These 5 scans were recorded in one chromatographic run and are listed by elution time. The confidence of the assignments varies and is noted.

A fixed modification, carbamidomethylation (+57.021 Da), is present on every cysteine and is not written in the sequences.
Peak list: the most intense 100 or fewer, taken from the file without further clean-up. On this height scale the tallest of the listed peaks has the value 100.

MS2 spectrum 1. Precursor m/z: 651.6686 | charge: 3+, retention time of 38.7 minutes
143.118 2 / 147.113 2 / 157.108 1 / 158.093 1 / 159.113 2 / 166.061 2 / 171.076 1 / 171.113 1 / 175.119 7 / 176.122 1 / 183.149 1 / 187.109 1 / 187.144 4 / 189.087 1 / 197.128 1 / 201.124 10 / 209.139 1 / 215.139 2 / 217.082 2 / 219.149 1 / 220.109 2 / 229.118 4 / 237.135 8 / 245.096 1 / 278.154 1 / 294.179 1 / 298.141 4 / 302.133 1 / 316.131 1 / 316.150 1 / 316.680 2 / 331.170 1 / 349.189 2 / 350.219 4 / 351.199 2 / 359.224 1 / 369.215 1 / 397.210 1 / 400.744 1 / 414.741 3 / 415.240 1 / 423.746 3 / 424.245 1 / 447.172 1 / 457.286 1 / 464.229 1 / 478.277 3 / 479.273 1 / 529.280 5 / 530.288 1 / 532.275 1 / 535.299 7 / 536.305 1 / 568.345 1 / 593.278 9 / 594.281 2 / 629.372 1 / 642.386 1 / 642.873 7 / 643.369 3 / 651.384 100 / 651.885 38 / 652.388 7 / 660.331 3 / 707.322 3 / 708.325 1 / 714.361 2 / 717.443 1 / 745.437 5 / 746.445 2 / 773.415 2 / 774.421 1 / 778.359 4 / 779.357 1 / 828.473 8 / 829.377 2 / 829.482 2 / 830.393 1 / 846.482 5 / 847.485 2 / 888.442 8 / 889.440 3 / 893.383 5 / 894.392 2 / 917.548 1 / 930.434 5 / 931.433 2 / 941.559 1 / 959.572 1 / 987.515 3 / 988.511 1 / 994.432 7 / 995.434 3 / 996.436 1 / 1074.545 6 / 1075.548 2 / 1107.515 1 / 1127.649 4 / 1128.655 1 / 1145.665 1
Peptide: VHIQGPLTLTDANPM[Oxidation]AMK
Match confidence: confident
Competing matches: nothing close
Annotated peaks: 593.278 (y5), 237.135 (b2), 828.473 (b8-H2O), 994.432 (y9), 535.299 (b5), 893.383 (y8), 529.280 (y5-CH4SO), 846.482 (b8), 930.434 (y9-CH4SO), 745.437 (b7), 350.219 (b3), 778.359 (y7), 707.322 (y6), 478.277 (b4), 414.741 (b8-H2O^2), 995.434 (y9 13C), 423.746 (b8^2), 931.433 (y9-CH4SO 13C), 594.281 (y5 13C), 714.361 (y7-CH4SO), 829.482 (b8-H2O 13C), 847.485 (b8 13C), 316.680 (b6^2), 894.392 (y8 13C), 349.189 (y3), 147.113 (y1), 746.445 (b7 13C), 536.305 (b5 13C), 316.131 (PM[Oxidation]A internal), 415.240 (b8-H2O^2 13C), 278.154 (y2), 424.245 (b8^2 13C), 959.572 (b9), 530.288 (y5-CH4SO 13C), 779.357 (y7 13C), 447.172 (PM[Oxidation]AM internal), 369.215 (GPLT internal), 708.325 (y6 13C), 1107.515 (y10), 996.436 (y9 13C2), 717.443 (a7), 209.139 (a2), 941.559 (b9-H2O)
Probably mixed in: DLSVDIQEVER, 2+, precursor 651.83. Ions: 175.119 (y1), 229.118 (b2), 316.150 (b3), 532.275 (y4), 660.331 (y5), 773.415 (y6), 888.442 (y7), 987.515 (y8), 1074.545 (y9)

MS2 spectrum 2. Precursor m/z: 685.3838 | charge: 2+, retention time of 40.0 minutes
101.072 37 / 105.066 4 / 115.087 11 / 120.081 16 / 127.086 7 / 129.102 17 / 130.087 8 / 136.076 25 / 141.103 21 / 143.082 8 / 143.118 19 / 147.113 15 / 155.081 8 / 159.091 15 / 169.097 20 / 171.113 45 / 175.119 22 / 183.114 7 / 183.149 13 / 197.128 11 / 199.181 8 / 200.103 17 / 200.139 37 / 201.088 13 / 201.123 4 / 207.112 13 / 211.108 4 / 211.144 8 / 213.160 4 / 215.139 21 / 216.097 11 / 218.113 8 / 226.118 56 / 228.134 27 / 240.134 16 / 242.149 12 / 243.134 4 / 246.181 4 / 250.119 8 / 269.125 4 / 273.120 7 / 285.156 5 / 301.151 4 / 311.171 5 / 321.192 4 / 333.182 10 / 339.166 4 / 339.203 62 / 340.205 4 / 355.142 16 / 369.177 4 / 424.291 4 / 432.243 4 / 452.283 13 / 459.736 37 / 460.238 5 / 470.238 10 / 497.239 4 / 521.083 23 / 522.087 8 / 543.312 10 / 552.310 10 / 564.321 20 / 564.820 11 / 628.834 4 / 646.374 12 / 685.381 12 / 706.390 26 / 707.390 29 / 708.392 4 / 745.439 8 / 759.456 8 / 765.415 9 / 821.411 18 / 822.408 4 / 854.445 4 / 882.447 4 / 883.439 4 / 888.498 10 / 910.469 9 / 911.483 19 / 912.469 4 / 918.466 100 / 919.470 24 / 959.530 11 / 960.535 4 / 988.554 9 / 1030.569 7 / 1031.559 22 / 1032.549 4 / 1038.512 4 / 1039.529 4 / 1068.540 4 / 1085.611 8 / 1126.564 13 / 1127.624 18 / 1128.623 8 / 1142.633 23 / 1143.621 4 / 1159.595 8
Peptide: NLGPSGVTLVVADK
Match confidence: leaning
Competing matches: IPQLPPGDYTLR [doubtful]
Annotated peaks (first sequence): 200.139 (a2), 228.134 (b2), 1142.633 (y12), 129.102 (y1-H2O), 147.113 (y1), 685.381 (precursor^2), 543.312 (y11^2), 333.182 (y3), 988.554 (y10), 1085.611 (y11), 745.439 (y7), 130.087 (y1-NH3), 285.156 (b3), 432.243 (y4), 211.108 (b2-NH3)

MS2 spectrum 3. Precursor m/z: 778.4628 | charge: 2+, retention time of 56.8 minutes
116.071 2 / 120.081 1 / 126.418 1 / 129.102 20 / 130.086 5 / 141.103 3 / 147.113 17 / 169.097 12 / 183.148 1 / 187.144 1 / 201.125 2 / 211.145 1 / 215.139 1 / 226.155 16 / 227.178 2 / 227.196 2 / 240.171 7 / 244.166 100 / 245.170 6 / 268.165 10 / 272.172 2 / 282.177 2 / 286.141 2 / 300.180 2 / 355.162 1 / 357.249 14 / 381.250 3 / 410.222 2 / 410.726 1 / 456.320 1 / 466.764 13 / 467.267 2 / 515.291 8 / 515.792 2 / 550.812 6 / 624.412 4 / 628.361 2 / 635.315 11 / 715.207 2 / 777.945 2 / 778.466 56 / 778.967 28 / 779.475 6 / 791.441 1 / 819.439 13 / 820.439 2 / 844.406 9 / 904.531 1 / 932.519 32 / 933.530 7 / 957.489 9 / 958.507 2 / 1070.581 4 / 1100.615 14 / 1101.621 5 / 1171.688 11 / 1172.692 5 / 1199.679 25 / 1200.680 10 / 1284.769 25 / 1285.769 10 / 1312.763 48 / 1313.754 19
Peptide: RSYIDAILPAVLPK
Match confidence: confident
Competing matches: nothing close
Annotated peaks: 244.166 (y2), 778.466 (precursor^2), 1312.763 (b12), 932.519 (b8), 778.967 (precursor^2 13C), 1284.769 (a12), 1199.679 (b11), 129.102 (y1-H2O), 147.113 (y1), 226.155 (y2-H2O), 1100.615 (b10), 357.249 (y3), 466.764 (b8^2), 819.439 (b7), 169.097 (PA internal), 635.315 (b5), 1171.688 (a11), 268.165 (PAV internal), 1200.680 (b11 13C), 1285.769 (a12 13C), 515.291 (b9^2), 933.530 (b8 13C), 779.475 (precursor^2 13C2), 245.170 (y2 13C), 550.812 (b10^2), 1101.621 (b10 13C), 1172.692 (a11 13C), 130.086 (y1-NH3), 624.412 (y6), 141.103 (PA-CO internal), 381.250 (LPAV internal), 467.267 (b8^2 13C), 820.439 (b7 13C), 410.222 (b7^2), 515.792 (b9^2 13C), 227.178 (IL internal), 456.320 (y4), 791.441 (a7), 183.148 (LP-CO internal), 211.145 (LP internal), 904.531 (a8), 410.726 (b7^2 13C)

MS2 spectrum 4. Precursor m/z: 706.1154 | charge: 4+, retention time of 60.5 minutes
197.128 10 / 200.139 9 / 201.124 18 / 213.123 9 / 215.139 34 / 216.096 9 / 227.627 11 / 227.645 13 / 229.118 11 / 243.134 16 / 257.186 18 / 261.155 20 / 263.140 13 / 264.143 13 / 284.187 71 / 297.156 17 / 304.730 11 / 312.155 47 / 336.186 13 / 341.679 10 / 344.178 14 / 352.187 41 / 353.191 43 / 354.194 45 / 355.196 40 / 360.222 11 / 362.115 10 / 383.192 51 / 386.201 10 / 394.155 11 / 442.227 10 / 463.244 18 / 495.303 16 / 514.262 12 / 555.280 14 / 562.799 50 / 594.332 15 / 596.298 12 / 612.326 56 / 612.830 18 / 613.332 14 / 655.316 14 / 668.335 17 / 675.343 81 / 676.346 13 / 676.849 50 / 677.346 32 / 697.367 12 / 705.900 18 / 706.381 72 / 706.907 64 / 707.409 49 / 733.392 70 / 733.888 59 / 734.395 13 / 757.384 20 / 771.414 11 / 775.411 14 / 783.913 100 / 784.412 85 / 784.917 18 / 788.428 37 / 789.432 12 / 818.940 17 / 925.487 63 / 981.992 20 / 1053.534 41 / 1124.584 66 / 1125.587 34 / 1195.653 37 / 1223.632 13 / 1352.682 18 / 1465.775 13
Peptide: VTNANLSAAADNLTLEVAQHLGENTVR
Match confidence: fairly confident
Competing matches: nothing close
Annotated peaks: 783.913 (y14^2), 784.412 (y14^2 13C), 675.343 (y6), 733.392 (y13^2), 1124.584 (y10), 925.487 (y8), 733.888 (y13^2 13C), 612.326 (y11^2), 676.849 (y12^2), 562.799 (y10^2), 1053.534 (y9), 788.428 (y7), 215.139 (LT internal), 1125.587 (y10 13C), 677.346 (y12^2 13C), 981.992 (y18-NH3^2), 463.244 (y8^2), 201.124 (b2), 784.917 (y14^2 13C2), 612.830 (y11^2 13C), 1352.682 (y12), 668.335 (y12-NH3^2), 297.156 (b3-H2O), 243.134 (LE internal), 613.332 (y11^2 13C2), 775.411 (y14-NH3^2), 1223.632 (y11), 1465.775 (y13), 676.346 (y6 13C), 734.395 (y13^2 13C2), 789.432 (y7 13C), 596.298 (b6-NH3), 771.414 (b8), 229.118 (EV internal), 386.201 (b4), 197.128 (LT-H2O internal), 216.096 (TN internal)

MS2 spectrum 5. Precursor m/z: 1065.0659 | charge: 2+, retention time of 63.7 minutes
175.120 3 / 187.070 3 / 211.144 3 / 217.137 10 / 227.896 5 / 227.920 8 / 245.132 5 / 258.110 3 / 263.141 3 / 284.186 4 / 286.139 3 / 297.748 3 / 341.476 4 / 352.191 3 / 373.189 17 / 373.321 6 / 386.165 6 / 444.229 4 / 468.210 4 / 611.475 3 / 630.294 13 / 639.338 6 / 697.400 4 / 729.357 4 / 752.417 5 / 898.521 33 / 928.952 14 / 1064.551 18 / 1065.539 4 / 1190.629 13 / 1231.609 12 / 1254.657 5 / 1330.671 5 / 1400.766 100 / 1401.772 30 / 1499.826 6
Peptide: MLQAGEVPIYEPGLEELIK
Match confidence: fairly confident
Competing matches: nothing close
Annotated peaks: 1400.766 (y12), 898.521 (y8), 1401.772 (y12 13C), 373.189 (b3), 1190.629 (y10), 630.294 (b6), 1231.609 (b11), 217.137 (a2), 1499.826 (y13), 386.165 (QAGE internal), 639.338 (PGLEEL internal), 245.132 (b2), 729.357 (b7), 444.229 (b4), 286.139 (GEV internal), 187.070 (GE internal), 258.110 (AGE internal), 211.144 (PI internal)

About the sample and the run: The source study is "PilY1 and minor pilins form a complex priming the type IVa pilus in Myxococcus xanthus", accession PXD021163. The material is from Myxococcus xanthus DK 1622. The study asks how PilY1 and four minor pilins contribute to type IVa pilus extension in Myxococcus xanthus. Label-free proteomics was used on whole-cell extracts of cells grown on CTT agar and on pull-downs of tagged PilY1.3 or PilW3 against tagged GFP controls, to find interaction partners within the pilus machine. Sample conditions: strain: DK1622 derivative. The sample was digested using trypsin. The instrument was Q Exactive.